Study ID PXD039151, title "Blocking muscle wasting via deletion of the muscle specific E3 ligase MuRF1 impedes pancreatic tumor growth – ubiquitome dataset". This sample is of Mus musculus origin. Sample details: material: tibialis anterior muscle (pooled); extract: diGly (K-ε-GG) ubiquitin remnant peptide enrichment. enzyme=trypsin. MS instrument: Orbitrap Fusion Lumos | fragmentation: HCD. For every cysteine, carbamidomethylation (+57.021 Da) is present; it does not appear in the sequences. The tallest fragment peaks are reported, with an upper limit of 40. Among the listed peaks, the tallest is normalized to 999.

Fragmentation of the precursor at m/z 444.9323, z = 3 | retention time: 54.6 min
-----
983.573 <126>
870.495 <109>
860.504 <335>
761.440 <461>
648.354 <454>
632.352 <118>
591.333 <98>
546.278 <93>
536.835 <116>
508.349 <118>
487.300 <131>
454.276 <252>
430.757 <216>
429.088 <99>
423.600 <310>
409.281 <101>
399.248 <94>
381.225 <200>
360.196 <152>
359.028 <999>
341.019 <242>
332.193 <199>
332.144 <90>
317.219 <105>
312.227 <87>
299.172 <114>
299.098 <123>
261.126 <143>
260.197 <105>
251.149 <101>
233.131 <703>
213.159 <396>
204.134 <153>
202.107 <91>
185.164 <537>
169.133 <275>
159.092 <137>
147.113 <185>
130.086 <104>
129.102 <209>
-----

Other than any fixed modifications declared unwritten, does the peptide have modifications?
Yes. To be listed: oxidation on M1.

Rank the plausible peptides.
M[Oxidation]IVIVLGHHLGK
Certainty: very strong

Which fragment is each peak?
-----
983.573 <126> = ?
870.495 <109> = ?
860.504 <335> = y8
761.440 <461> = y7
648.354 <454> = y6
632.352 <118> = ?
591.333 <98> = y5
546.278 <93> = ?
536.835 <116> = y10^2
508.349 <118> = b5-CH4SO
487.300 <131> = y9^2
454.276 <252> = y4
430.757 <216> = y8^2
429.088 <99> = ?
423.600 <310> = parent-CH4SO^3
409.281 <101> = b4-CH4SO
399.248 <94> = ?
381.225 <200> = y7^2
360.196 <152> = b3
359.028 <999> = ?
341.019 <242> = ?
332.193 <199> = ?
332.144 <90> = int. GHH
317.219 <105> = y3
312.227 <87> = int. VIV
299.172 <114> = ?
299.098 <123> = ?
261.126 <143> = b2
260.197 <105> = ?
251.149 <101> = int. HL
233.131 <703> = a2
213.159 <396> = int. IV
204.134 <153> = y2
202.107 <91> = ?
185.164 <537> = int. IV-CO
169.133 <275> = ?
159.092 <137> = ?
147.113 <185> = y1
130.086 <104> = y1-NH3
129.102 <209> = y1-H2O
-----

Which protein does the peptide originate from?
Hemoglobin subunit beta-1 (Hbb-b1, P02088), residues 110 to 121 (other genes whose proteins hold it: 3).

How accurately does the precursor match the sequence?
The theoretical m/z is 444.9322, which gives an error of +0.2 ppm.

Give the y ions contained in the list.
y1, y2, y3, y4, y5, y6, y7, y8, y9 and y10.